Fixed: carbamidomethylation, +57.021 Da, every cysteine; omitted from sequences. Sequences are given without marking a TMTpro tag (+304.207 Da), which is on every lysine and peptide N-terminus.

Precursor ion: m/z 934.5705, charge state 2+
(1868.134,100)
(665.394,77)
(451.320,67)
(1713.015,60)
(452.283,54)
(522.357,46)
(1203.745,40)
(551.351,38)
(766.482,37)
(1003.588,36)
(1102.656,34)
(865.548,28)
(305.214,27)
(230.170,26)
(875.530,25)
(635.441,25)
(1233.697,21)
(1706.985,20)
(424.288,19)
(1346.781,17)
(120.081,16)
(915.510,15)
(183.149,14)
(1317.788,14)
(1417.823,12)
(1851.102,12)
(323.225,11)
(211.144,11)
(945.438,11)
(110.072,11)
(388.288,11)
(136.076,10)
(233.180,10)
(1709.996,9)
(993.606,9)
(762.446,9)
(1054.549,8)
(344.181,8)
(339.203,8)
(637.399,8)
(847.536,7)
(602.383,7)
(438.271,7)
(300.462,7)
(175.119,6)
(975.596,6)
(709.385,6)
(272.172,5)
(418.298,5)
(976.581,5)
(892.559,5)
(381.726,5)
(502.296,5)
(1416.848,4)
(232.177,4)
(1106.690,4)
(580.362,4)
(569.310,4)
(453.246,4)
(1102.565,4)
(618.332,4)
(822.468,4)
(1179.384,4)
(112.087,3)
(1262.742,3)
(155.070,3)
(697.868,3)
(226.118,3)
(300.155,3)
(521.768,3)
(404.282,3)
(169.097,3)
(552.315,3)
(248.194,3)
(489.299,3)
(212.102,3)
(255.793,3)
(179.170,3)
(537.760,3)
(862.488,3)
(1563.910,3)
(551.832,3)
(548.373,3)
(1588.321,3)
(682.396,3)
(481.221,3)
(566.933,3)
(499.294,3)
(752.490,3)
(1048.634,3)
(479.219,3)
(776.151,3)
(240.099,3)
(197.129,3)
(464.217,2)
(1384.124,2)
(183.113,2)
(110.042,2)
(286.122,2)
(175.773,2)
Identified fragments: y1 +K = 451.32 | y2 +A = 522.36 | y3 +L = 635.44 | y4 +M = 766.48 | y5 +V = 865.55 | y6 +Q = 993.61 | y7 +L = 1106.69 | y8 +P = 1203.75 | y9 +N = 1317.79 | y10 +V = 1416.85 | b1 +F = 452.28 | b2 +V = 551.35 | b3 +N = 665.39 | b4 +P = 762.45 | b5 +L = 875.53 | b6 +Q = 1003.59 | b7 +V = 1102.66 | b8 +M = 1233.70 | b9 +L = 1346.78 | b10 +A = 1417.82 | y6-17 = 976.58 | a1 = 424.29 | a3 = 637.40 | a5 = 847.54 | a6 = 975.60 | prec = 1868.13 | int. PL-28 = 183.15 | int. PL = 211.14 | int. NP = 212.10 | int. PLQ = 339.20 | int. PLQV = 438.27 | int. NPLQ = 453.25 | int. PLQVM = 569.31 | int. PLQVML = 682.40 | imm. F = 120.08 | whole tag = 305.21
Putative peptide: FVNPLQVMLAK (99%)
Modified residues: only the fixed ones; Theoretical neutral mass: 1867.1251 Da; Precursor mass error: +0.7 ppm; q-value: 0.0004; From protein: Vacuolar protein sorting-associated protein 13D isoform X1 (VPS13D, A0A9F5MWM0); Neutral mass: 1867.126 Da; Order not shown by the fragments: none

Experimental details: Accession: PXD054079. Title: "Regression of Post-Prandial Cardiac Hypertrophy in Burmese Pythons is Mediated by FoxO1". The sample is from Python bivittatus. Conditions of this sample: material: heart ventricle tissue; mixed: pooled feeding timepoints (TMT multiplex). Enzyme used for proteolysis: trypsin. Mass spectrometer: Q Exactive HF-X. Processing: isotope clusters collapsed and converted to charge 1; other peaks left as measured.